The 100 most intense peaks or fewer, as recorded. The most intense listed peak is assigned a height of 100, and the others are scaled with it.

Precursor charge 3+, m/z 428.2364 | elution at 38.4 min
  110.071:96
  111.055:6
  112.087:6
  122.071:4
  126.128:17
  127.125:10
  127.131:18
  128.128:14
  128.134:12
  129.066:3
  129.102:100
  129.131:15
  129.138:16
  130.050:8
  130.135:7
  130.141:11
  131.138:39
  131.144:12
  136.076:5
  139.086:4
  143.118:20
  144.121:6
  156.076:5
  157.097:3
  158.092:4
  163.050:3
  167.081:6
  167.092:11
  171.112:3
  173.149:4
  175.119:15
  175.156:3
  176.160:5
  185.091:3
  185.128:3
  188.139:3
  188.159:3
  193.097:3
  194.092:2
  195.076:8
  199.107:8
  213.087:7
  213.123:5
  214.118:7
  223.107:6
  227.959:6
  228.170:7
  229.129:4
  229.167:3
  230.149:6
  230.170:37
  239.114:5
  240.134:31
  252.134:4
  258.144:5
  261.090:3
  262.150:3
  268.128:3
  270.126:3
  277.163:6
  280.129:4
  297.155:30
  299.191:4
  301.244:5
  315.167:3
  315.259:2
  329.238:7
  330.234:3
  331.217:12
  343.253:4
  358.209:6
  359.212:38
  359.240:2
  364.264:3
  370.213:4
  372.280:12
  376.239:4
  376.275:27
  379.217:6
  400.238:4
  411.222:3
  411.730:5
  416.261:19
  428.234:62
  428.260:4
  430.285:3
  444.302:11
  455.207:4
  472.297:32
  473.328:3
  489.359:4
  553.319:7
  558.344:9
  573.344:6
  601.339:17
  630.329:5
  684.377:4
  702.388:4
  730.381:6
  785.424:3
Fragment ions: 175.119 (y1), 359.240 (y3), 416.261 (y4), 553.319 (y5), 277.163 (y5++), 343.253 (b1), 472.297 (b2), 601.339 (b3), 730.381 (b4), 158.092 (y1-NH3), 229.129 (y2-NH3), 315.259 (a1), 444.302 (a2), 573.344 (a3), 702.388 (a4), 428.234 (precursor+++), 110.071 (imm. H), 112.087 (imm. R-NH3), 230.170 (tag ion), 126.128 (reporter ion), 127.125 (reporter ion), 127.131 (reporter ion), 128.128 (reporter ion), 128.134 (reporter ion), 129.131 (reporter ion), 129.138 (reporter ion), 130.135 (reporter ion), 130.141 (reporter ion), 131.138 (reporter ion), 131.144 (reporter ion)
Proposed sequence: [TMT6plex]-LEEEHGLAR
Certainty: 99%
Could also be: -
Formula: C52[13C]4H92N15[15N]O18; Calculated mass: 1281.6880 Da; Matched intensity: 48%; Backbone bonds with an ion: 7 of 8; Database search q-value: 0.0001; Protein match: Pre-mRNA-splicing factor syf1 homolog (fand, A1Z9G2); Taxon: Drosophila melanogaster; Precursor neutral mass: 1281.687 Da

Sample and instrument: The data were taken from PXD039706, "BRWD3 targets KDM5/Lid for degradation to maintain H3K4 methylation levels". Sample origin: Drosophila melanogaster. Experimental condition: material: embryos; time: 18-24 h after egg laying; extract: anti-HA immunoprecipitation; mixed conditions: BRWD3-HA IP and Oregon-R control IP, 3 replicates each. The proteins had been digested by trypsin. Fragmentation: HCD; instrument: Orbitrap Fusion.